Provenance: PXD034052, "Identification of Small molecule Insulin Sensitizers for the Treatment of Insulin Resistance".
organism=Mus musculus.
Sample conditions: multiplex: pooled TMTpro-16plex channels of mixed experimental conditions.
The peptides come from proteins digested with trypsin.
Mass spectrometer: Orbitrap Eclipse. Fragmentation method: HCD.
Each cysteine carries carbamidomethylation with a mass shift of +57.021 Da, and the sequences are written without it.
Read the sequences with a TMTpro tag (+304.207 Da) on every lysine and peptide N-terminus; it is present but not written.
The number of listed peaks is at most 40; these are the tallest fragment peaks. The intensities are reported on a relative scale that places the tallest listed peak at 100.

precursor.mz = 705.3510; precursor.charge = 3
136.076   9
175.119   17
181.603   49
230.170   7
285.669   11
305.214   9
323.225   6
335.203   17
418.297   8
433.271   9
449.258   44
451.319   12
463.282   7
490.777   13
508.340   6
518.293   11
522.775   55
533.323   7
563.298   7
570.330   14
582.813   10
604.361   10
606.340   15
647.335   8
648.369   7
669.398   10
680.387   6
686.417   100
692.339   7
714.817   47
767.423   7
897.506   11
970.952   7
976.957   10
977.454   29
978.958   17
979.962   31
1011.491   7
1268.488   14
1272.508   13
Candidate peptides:
1. EEEEEELVDPLTTVR and a sodium ion in place of a proton (+21.982 Da), position not fixed by the fragments (prob. 40%)
Measured neutral mass: 2113.031 Da
Peak identities: 686.417 [y6], 335.203 [y6-NH3 2+], 175.119 [y1], 669.398 [y6-NH3], 582.813 [y10 2+], 305.214 [cleaved tag], 647.335 [y11 2+], 692.339 [b3], 563.298 [b2]